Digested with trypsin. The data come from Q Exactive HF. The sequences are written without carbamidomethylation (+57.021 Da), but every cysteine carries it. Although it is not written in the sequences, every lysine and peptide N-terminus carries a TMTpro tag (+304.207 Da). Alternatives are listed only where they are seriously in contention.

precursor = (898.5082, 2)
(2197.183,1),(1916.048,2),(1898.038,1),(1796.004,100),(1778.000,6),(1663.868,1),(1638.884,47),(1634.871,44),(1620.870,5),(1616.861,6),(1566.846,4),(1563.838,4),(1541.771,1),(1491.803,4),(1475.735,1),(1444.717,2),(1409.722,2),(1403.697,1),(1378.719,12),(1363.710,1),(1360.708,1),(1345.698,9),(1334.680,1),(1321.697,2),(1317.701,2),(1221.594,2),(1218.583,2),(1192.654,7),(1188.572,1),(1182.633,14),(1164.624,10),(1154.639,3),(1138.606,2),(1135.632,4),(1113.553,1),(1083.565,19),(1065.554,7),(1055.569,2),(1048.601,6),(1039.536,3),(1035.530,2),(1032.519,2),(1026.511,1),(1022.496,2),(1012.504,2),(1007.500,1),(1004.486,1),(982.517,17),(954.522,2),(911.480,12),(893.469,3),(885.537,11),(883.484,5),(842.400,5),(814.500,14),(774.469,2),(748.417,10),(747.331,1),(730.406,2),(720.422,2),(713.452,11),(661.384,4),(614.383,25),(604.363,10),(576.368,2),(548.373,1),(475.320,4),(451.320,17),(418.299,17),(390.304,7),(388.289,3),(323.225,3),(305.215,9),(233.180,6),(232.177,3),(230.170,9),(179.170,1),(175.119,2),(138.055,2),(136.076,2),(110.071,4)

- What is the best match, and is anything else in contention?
  LGEGSYATVYK
Estimated probability: 0.99

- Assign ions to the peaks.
  136.076 (immonium Y), 305.215 (cleaved tag), 390.304 (a1), 418.299 (b1), 451.320 (y1), 475.320 (b2), 576.368 (a3), 604.363 (b3), 614.383 (y2), 661.384 (b4), 713.452 (y3), 720.422 (a5), 730.406 (b5-H2O), 748.417 (b5), 814.500 (y4), 883.484 (a6), 885.537 (y5), 893.469 (b6-H2O), 911.480 (b6), 954.522 (a7), 982.517 (b7), 1048.601 (y6), 1055.569 (a8), 1065.554 (b8-H2O), 1083.565 (b8), 1135.632 (y7), 1154.639 (a9), 1164.624 (b9-H2O), 1182.633 (b9), 1192.654 (y8), 1317.701 (a10), 1321.697 (y9), 1345.698 (b10), 1360.708 (y10-H2O), 1378.719 (y10), 1796.004 (p)

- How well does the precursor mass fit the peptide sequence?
  The theoretical value, m/z 898.5079, yields a relative error of +0.3 ppm.

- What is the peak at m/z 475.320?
  The peak at m/z 475.320 is the ion b2, which here means the first 2 residues (LG), charge 1+.